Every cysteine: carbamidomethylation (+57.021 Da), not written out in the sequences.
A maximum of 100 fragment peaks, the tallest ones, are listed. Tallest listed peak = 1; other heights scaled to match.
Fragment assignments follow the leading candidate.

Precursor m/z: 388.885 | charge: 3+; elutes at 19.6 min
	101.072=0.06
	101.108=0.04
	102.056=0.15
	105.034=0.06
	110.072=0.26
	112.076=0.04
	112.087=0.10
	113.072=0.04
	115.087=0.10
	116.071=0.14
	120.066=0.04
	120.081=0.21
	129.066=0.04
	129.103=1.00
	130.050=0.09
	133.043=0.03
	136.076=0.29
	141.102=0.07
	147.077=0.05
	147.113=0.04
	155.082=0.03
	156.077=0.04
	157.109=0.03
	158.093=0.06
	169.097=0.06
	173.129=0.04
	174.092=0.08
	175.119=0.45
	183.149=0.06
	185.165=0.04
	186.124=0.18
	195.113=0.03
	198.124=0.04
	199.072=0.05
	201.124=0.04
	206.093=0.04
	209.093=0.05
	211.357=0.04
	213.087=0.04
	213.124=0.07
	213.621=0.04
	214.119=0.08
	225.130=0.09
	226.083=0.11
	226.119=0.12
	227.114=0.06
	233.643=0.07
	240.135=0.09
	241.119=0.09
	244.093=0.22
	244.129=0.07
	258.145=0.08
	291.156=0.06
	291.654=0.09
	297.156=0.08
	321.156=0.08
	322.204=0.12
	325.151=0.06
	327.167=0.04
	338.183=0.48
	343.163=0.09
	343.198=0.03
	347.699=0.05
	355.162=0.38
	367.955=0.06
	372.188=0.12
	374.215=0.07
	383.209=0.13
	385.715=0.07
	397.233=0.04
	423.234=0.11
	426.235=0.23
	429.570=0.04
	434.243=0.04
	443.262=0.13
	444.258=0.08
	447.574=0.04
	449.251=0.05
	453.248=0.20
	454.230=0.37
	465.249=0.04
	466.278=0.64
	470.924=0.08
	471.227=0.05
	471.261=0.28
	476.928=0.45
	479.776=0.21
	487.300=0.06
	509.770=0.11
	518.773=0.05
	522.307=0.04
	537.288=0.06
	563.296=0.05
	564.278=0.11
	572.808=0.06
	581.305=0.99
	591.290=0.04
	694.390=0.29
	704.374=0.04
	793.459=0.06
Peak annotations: 101.108 [a1]; 102.056 [immonium E]; 112.087 [immonium R-NH3]; 136.076 [immonium Y]; 157.109 [y1-H2O]; 158.093 [y1-NH3]; 175.119 [y1]; 186.124 [internal NV-CO]; 214.119 [internal NV]; 225.130 [y3-NH3^2+]; 226.083 [internal EN-H2O]; 233.643 [y3^2+]; 240.135 [b2-H2O]; 241.119 [b2-NH3]; 244.093 [internal EN]; 244.129 [internal DK]; 258.145 [b2]; 291.156 [y4^2+]; 321.156 [y2-NH3]; 325.151 [internal ENV-H2O]; 338.183 [y2]; 343.163 [internal ENV]; 347.699 [y5^2+]; 355.162 [b3-NH3]; 372.188 [b3]; 383.209 [precursor-NH3^3+]; 397.233 [y6^2+]; 443.262 [a4]; 449.251 [y3-NH3]; 453.248 [b4-H2O]; 454.230 [b4-NH3]; 466.278 [y3]; 471.261 [b4]; 509.770 [y8-H2O^2+]; 518.773 [y8^2+]; 563.296 [y4-H2O]; 564.278 [y4-NH3]; 581.305 [y4]; 694.390 [y5]; 793.459 [y6]
Top hit: KENVIDKYR
Confidence: confident
Mods: none
Chemical formula: C51H85N15O16
Matched intensity: 56%
Backbone bonds with an ion: 8 of 8
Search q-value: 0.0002
Order not shown by the fragments: none

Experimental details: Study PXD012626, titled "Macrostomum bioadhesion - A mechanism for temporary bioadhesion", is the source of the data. Source organism: Macrostomum lignano. Recorded for this sample: strain: DV1; material: tail tissue; extract: deglycosylated. Protease used: Lys-N. Spectra were recorded on Q Exactive using HCD fragmentation.